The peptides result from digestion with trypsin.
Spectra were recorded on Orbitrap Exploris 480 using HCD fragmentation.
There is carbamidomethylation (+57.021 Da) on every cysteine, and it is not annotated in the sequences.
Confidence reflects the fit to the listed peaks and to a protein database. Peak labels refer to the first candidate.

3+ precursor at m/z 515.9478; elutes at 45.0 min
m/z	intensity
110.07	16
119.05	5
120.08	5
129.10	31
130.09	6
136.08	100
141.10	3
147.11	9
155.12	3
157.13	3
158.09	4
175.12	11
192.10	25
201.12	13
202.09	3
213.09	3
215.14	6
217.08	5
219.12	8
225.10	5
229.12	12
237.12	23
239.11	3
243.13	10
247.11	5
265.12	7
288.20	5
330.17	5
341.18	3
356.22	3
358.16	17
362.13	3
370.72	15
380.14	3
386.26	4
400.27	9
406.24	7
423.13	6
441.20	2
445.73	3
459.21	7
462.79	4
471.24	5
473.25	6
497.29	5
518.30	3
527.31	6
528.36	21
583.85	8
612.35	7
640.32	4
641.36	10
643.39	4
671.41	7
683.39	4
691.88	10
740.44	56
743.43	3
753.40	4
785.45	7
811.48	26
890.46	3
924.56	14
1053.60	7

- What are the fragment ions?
  y1 +K = 147.11, y3 +PR = 400.27, y4 +K = 528.36, y5 +D = 643.39, y6 +P = 740.44, y6++ = 370.72, y7 +A = 811.48, y7++ = 406.24, y8 +L = 924.56, y8++ = 462.79, y9 +E = 1053.60, y9++ = 527.31, y10++ +L = 583.85, y11++ +D = 641.36, y12++ +T = 691.88, b2 +YT = 265.12, b3 +D = 380.14, y1-H2O = 129.10, y1-NH3 = 130.09, y9-H2O++ = 518.30, b2-H2O = 247.11, b3-H2O = 362.13, a2 = 237.12, internal DL-CO = 201.12, internal PD = 213.09, internal LE-CO = 215.14, internal TD = 217.08, internal DL = 229.12, internal LE = 243.13, internal TDL = 330.17, internal PDK = 341.18, internal LEL = 356.22, internal DLE = 358.16, internal TDLE = 459.21, internal DLEL = 471.24, imm(Y) = 136.08

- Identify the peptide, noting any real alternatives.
  - YTDLELAPDKPRK: confident, 99%

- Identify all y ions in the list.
  y1, y3, y4, y5, y6, y7, y8, y9, y10, y11 and y12.

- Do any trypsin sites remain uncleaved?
  Count: 1. Location: after R12.

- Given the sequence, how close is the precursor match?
  The computed m/z is 515.9472; the error is therefore +1.1 ppm.